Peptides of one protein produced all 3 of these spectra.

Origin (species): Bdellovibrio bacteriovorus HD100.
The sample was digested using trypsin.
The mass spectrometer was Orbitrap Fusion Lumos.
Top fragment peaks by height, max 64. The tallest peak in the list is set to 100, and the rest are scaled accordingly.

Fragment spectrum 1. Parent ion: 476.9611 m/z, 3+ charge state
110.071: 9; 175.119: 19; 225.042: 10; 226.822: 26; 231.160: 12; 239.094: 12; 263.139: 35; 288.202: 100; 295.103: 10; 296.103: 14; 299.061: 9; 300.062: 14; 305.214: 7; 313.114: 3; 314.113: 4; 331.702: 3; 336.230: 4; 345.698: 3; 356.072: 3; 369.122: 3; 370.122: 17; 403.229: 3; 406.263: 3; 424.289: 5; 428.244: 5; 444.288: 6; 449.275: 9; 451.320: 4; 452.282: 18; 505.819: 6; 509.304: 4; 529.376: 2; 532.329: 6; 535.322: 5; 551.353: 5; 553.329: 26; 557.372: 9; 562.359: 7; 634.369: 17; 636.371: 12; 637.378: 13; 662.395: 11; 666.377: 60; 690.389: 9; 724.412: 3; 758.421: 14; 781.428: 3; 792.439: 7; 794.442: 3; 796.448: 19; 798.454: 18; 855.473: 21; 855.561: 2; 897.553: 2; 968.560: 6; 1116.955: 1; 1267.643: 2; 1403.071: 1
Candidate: [TMTpro]-RIPPEILMR (firm)
Matched peaks:
110.071: 9 "n/a"; 175.119: 19 "y1"; 225.042: 10 "n/a"; 226.822: 26 "n/a"; 231.160: 12 "b1^2+"; 239.094: 12 "n/a"; 263.139: 35 "n/a"; 288.202: 100 "n/a"; 295.103: 10 "n/a"; 296.103: 14 "n/a"; 299.061: 9 "n/a"; 300.062: 14 "n/a"; 305.214: 7 "tag ion"; 313.114: 3 "n/a"; 314.113: 4 "n/a"; 331.702: 3 "n/a"; 336.230: 4 "b3^2+"; 345.698: 3 "n/a"; 356.072: 3 "n/a"; 369.122: 3 "n/a"; 370.122: 17 "n/a"; 403.229: 3 "n/a"; 406.263: 3 "n/a"; 424.289: 5 "n/a"; 428.244: 5 "y7^2+"; 444.288: 6 "n/a"; 449.275: 9 "b5^2+"; 451.320: 4 "n/a"; 452.282: 18 "n/a"; 505.819: 6 "b6^2+"; 509.304: 4 "n/a"; 529.376: 2 "n/a"; 532.329: 6 "y4"; 535.322: 5 "n/a"; 551.353: 5 "n/a"; 553.329: 26 "n/a"; 557.372: 9 "b2-17"; 562.359: 7 "b7^2+"; 634.369: 17 "n/a"; 636.371: 12 "n/a"; 637.378: 13 "n/a"; 662.395: 11 "n/a"; 666.377: 60 "n/a"; 690.389: 9 "n/a"; 724.412: 3 "n/a"; 758.421: 14 "y6"; 781.428: 3 "n/a"; 792.439: 7 "n/a"; 794.442: 3 "n/a"; 796.448: 19 "n/a"; 798.454: 18 "n/a"; 855.473: 21 "y7"; 855.561: 2 "n/a"; 897.553: 2 "b5"; 968.560: 6 "y8"; 1116.955: 1 "n/a"; 1267.643: 2 "n/a"; 1403.071: 1 "n/a"

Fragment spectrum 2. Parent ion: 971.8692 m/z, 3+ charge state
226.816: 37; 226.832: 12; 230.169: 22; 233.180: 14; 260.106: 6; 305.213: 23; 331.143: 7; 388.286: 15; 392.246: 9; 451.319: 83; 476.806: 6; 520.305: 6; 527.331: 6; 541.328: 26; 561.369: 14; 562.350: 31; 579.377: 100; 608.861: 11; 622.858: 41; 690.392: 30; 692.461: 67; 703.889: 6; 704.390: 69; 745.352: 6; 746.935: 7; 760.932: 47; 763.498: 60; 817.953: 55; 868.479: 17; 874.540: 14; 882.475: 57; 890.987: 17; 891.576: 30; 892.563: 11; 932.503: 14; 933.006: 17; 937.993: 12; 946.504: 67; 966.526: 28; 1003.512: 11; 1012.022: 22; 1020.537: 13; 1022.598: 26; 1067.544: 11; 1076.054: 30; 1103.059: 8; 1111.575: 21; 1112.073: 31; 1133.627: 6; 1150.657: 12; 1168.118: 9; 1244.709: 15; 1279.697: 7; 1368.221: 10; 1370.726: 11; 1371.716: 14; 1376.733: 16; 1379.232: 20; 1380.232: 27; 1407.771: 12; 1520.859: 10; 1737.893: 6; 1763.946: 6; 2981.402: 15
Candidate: [TMTpro]-SQK[TMTpro]EYYLNEQMQAIQK[TMTpro] (firm)
Matched peaks:
226.816: 37 "n/a"; 226.832: 12 "n/a"; 230.169: 22 "n/a"; 233.180: 14 "n/a"; 260.106: 6 "int. QM"; 305.213: 23 "tag ion"; 331.143: 7 "int. MQA"; 388.286: 15 "n/a"; 392.246: 9 "b1"; 451.319: 83 "y1"; 476.806: 6 "b3^2+"; 520.305: 6 "b2"; 527.331: 6 "n/a"; 541.328: 26 "b4^2+"; 561.369: 14 "y2-18"; 562.350: 31 "y2-17"; 579.377: 100 "y2"; 608.861: 11 "n/a"; 622.858: 41 "b5^2+"; 690.392: 30 "n/a"; 692.461: 67 "y3"; 703.889: 6 "n/a"; 704.390: 69 "b6^2+"; 745.352: 6 "n/a"; 746.935: 7 "n/a"; 760.932: 47 "b7^2+"; 763.498: 60 "y4"; 817.953: 55 "b8^2+"; 868.479: 17 "n/a"; 874.540: 14 "n/a"; 882.475: 57 "b9^2+"; 890.987: 17 "n/a"; 891.576: 30 "n/a"; 892.563: 11 "n/a"; 932.503: 14 "n/a"; 933.006: 17 "n/a"; 937.993: 12 "b10-17^2+"; 946.504: 67 "b10^2+"; 966.526: 28 "n/a"; 1003.512: 11 "b11-17^2+"; 1012.022: 22 "b11^2+"; 1020.537: 13 "n/a"; 1022.598: 26 "y6"; 1067.544: 11 "b12-17^2+"; 1076.054: 30 "b12^2+"; 1103.059: 8 "b13-17^2+"; 1111.575: 21 "b13^2+"; 1112.073: 31 "b13^2+ M+1"; 1133.627: 6 "y7-17"; 1150.657: 12 "y7"; 1168.118: 9 "b14^2+"; 1244.709: 15 "b5"; 1279.697: 7 "y8"; 1368.221: 10 "n/a"; 1370.726: 11 "n/a"; 1371.716: 14 "n/a"; 1376.733: 16 "n/a"; 1379.232: 20 "n/a"; 1380.232: 27 "n/a"; 1407.771: 12 "b6"; 1520.859: 10 "b7"; 1737.893: 6 "n/a"; 1763.946: 6 "b9"; 2981.402: 15 "n/a"

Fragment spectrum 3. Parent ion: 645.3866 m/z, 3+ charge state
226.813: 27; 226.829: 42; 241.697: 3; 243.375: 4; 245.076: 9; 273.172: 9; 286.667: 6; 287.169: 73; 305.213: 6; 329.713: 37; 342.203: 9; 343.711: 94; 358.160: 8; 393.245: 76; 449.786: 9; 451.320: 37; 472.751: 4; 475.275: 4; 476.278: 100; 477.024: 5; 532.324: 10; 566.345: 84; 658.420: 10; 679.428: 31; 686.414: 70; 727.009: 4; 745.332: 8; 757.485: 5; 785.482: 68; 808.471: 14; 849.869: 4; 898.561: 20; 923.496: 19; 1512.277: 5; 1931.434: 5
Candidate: [TMTpro]-GNPLVLLDEIDK[TMTpro] (firm)
Matched peaks:
226.813: 27 "n/a"; 226.829: 42 "n/a"; 241.697: 3 "n/a"; 243.375: 4 "n/a"; 245.076: 9 "int. DE"; 273.172: 9 "n/a"; 286.667: 6 "n/a"; 287.169: 73 "n/a"; 305.213: 6 "tag ion"; 329.713: 37 "n/a"; 342.203: 9 "int. LLD"; 343.711: 94 "n/a"; 358.160: 8 "int. LDE"; 393.245: 76 "n/a"; 449.786: 9 "n/a"; 451.320: 37 "y1"; 472.751: 4 "n/a"; 475.275: 4 "n/a"; 476.278: 100 "b2"; 477.024: 5 "n/a"; 532.324: 10 "n/a"; 566.345: 84 "y2"; 658.420: 10 "a4"; 679.428: 31 "y3"; 686.414: 70 "b4"; 727.009: 4 "n/a"; 745.332: 8 "n/a"; 757.485: 5 "a5"; 785.482: 68 "b5"; 808.471: 14 "y4"; 849.869: 4 "n/a"; 898.561: 20 "b6"; 923.496: 19 "y5"; 1512.277: 5 "n/a"; 1931.434: 5 "n/a"

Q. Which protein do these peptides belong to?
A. Lon protease (lon, Q6MH16).

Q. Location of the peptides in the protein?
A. RIPPEILMR (145-153), SQKEYYLNEQMQAIQK (222-237), GNPLVLLDEIDK (414-425).

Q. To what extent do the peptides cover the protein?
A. Coverage = 37/831 residues = 4%.